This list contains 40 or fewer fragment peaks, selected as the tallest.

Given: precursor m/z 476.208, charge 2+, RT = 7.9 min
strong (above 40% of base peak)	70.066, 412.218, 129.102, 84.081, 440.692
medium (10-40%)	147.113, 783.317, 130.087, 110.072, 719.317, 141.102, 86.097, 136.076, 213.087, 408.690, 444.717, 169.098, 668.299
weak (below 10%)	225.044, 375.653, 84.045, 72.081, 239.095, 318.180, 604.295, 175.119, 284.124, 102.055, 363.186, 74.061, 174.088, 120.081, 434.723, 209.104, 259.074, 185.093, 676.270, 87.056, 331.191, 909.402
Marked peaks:
147.113 y1 +K
363.186 y3 +SE
668.299 y6 +ASM(ox)
783.317 y7 +D
440.692 y8++ +P
169.098 b2 +AP
284.124 b3 +D
676.270 b7
129.102 y1-H2O
130.087 y1-NH3
604.295 y6-CH4SO
719.317 y7-CH4SO
408.690 y8-CH4SO++
141.102 a2
185.093 int PD-CO
213.087 int PD
70.066 imm P
84.045 imm E-H2O
84.081 imm K-NH3
102.055 imm E
Suggested sequence: APDASM(ox)SEK
Match probability: 99%
Mods: oxidation on M6; Theoretical neutral mass: 950.4015 Da; Explained intensity: 69%; Bonds covered: 6 of 8; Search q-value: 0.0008

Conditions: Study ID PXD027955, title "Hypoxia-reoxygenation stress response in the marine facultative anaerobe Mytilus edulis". Origin (species): Mytilus edulis. Digestive gland mitochondria; Pro-Q Diamond phosphoprotein enrichment; short SDS-PAGE, in-gel reduction, alkylation, trypsin digestion, StageTip cleanup; nano-LC reversed phase ESI-MS/MS on Q Exactive Plus, label-free. Sample conditions: material: digestive gland mitochondria; extract: phosphoprotein enrichment; treatment: normoxic control. Protein cleavage by trypsin.